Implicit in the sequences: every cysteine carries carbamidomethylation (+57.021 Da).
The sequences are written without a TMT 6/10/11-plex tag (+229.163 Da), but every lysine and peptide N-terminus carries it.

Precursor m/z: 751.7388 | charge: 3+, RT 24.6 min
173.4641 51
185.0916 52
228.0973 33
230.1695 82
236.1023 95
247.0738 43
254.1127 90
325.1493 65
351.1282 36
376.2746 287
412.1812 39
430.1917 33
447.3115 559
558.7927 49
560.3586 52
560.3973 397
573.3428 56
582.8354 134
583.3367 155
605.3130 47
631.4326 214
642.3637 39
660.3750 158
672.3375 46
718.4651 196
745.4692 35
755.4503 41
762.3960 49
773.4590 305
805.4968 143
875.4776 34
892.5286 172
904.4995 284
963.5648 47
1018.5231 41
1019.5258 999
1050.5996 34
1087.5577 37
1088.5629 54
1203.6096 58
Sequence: ITESIMDPSSASSSAIAK
Posterior probability: 0.99
Chemical formula: C90[13C]8H167N21[15N]2O34S
Calculated mass: 2252.1976 Da
Bonds covered: 14 of 17
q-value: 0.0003
Protein: Uncharacterized protein (CTHT_0062650, G0SE67)
Position in protein: 576-593
Taxon: Chaetomium thermophilum
Measured neutral mass: 2252.195 Da
Residues the ladder does not order: I1-E3, P8-S9
Interpreted peaks: b7 = 1019.5258; y2 = 447.3115; y3 = 560.3973; b5 = 773.4590; y1 = 376.2746; b6 = 904.4995; y4 = 631.4326; y5 = 718.4651; y7 = 892.5286; b4 = 660.3750; y6 = 805.4968; cleaved tag = 230.1695; b9 = 1203.6096; b3 = 573.3428; int(PS) = 185.0916; y8 = 963.5648; int(MD) = 247.0738; b5-H2O = 755.4503; b4-H2O = 642.3637; a5 = 745.4692; y9 = 1050.5996; int(PSSAS) = 430.1917

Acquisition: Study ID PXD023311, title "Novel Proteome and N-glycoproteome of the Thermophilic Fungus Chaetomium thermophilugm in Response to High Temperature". The specimen is from Thermochaetoides thermophila. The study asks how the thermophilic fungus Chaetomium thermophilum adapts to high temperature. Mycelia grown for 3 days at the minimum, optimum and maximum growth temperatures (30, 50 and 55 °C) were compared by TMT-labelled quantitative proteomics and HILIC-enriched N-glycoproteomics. Conditions of this sample: strain: CGMCC 3.17990; material: mycelium; medium: CCM medium; time: 3 days growth; temperature: 30, 50 and 55 °C mixed in one TMT set; fraction: 4. Proteolytic enzyme: trypsin. Measured on Q Exactive Plus (HCD).